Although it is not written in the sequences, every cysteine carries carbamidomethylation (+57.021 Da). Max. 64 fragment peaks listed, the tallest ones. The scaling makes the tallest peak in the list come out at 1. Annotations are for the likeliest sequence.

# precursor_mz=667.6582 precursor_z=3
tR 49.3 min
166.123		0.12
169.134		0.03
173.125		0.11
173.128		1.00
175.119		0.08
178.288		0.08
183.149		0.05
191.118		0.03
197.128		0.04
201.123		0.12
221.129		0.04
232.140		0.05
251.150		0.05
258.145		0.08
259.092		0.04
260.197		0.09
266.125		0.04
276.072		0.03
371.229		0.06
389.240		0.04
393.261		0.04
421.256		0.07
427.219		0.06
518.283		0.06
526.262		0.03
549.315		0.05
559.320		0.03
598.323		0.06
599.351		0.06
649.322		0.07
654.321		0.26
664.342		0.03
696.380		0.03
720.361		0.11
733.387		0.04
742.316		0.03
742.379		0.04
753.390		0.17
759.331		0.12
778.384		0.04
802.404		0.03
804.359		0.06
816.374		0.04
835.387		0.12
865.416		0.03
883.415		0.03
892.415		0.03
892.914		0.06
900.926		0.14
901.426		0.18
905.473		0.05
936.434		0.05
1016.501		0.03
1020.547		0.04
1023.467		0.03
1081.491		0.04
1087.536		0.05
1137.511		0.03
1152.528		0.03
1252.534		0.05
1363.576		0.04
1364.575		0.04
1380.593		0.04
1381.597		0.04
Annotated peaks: {"y_2": 260.197, "y_3": 389.240, "y_4": 518.283, "y_5": 649.322, "y_6": 720.361, "y_7": 835.387, "y_8": 936.434, "y_9": 1023.467, "y_10": 1137.511, "y_11": 1252.534, "y_12": 1380.593, "y_13++": 759.331, "y_16++": 900.926, "b_2": 201.123, "b_3": 258.145, "b_4": 371.229, "y_12-NH3": 1363.576, "y_16-NH3++": 892.415, "a_2": 173.128, "internal-IH": 251.150, "internal-EE": 259.092, "internal-HQ": 266.125, "internal-GLIH": 421.256, "y_16-NH3++ iso1": 892.914, "y_16++ iso1": 901.426, "y_12-NH3 iso1": 1364.575, "y_12 iso1": 1381.597}
Leading candidate: SIGLIHQDNSTDAMEEIK
Est. probability: 99%
Formula: C83H137N23O32S; Calculated mass: 1999.9521 Da; Mass error: +0.3 ppm; Intensity explained: 58%; Cleavages seen: 15 of 17; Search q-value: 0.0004; Precursor neutral mass: 1999.953 Da

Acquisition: The sample was sourced from Escherichia coli. Recorded for this sample: run type: fraction series; strain: K12; material: affinity pull-down eluate from cell lysate; genotype: SPA-tagged nusG; treatment: anti-FLAG pull-down, bait NusG; extract: sulfo-SDA crosslinked tryptic peptides, peptide size exclusion fraction; fraction: SEC fraction 10. Digestion: trypsin. The mass spectrometer was Orbitrap Fusion Lumos.